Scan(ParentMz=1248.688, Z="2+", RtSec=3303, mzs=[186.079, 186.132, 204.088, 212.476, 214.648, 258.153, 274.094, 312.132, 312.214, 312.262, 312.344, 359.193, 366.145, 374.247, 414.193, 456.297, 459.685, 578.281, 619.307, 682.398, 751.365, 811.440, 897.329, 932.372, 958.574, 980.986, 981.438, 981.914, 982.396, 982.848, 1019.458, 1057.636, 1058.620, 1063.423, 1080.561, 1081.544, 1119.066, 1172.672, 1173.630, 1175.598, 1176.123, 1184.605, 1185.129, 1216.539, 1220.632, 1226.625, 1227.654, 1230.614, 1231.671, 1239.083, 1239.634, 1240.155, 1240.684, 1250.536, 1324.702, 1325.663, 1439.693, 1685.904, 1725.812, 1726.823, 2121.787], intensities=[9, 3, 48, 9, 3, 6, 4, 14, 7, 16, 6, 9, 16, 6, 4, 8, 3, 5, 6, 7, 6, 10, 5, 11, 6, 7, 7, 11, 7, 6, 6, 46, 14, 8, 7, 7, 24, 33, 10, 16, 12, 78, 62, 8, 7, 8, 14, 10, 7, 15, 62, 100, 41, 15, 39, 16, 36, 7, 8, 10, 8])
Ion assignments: y10 at 958.574, y11 +V at 1057.636, y12 +D at 1172.672, y16 at 1685.904, b4 at 456.297, b6 +PE at 682.398, b7 +E at 811.440, b11 at 1324.702, b12 +D at 1439.693, b21++ at 1119.066, b22++ +I at 1175.598, parent-NH3++ at 1240.155
Best hit: IVSRPEELREDDVGTGAGLLEIK, 90%
PTMs: none; Chemical formula: C107H182N30O38; Share of listed intensity explained: 33%; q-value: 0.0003; From protein: T-complex protein 1 subunit gamma (CCT3, P49368); Residues: 331-353

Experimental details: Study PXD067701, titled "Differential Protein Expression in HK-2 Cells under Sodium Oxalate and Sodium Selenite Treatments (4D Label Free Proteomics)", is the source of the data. The sample material stems from Homo sapiens. The sample: strain: HK-2; material: cells. Digestion protease: trypsin. MS2 spectra: HCD, acquired on Q Exactive.